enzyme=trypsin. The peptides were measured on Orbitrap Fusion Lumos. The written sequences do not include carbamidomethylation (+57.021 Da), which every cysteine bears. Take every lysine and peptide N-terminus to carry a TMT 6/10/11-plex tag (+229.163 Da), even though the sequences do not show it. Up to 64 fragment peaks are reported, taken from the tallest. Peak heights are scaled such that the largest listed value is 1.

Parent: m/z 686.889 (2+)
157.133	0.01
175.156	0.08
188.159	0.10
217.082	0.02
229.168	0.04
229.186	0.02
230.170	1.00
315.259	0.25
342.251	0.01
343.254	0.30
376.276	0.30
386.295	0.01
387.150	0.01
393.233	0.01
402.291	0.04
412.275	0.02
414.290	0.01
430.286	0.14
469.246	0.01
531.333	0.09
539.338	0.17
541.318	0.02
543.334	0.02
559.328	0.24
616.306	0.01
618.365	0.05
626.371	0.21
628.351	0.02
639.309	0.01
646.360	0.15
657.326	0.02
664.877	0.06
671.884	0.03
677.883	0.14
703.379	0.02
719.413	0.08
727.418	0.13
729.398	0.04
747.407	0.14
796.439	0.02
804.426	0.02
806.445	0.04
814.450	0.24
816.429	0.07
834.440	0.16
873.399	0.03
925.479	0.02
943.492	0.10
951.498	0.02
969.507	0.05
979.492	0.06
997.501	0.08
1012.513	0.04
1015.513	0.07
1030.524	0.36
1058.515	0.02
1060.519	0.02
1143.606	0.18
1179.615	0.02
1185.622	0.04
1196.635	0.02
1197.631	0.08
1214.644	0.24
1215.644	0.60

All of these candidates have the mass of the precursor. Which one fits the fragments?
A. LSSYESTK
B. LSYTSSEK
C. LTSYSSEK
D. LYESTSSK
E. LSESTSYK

E, i.e. LSESTSYK. Matched b and y ions: 6 for A, 6 for B, 5 for C, 4 for D and 14 for E.

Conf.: high, 99%
Assignments: y1+ +K = 376.276, y2+ +Y = 539.338, y3+ +S = 626.371, y4+ +T = 727.418, y5+ +S = 814.450, y6+ +E = 943.492, y7+ +S = 1030.524, b1+ +L = 343.254, b2+ +S = 430.286, b3+ +E = 559.328, b4+ +S = 646.360, b5+ +T = 747.407, b6+ +S = 834.440, b7+ +Y = 997.501, y5-H2O+ = 796.439, y6-H2O+ = 925.479, y7-H2O+ = 1012.513, b2-H2O+ = 412.275, b3-H2O+ = 541.318, b4-H2O+ = 628.351, b5-H2O+ = 729.398, b6-H2O+ = 816.429, b7-H2O+ = 979.492, a1+ = 315.259, a2+ = 402.291, a3+ = 531.333, a4+ = 618.365, a5+ = 719.413, a6+ = 806.445, a7+ = 969.507, prec-H2O++ = 677.883, int(SE) = 217.082, intact tag = 230.170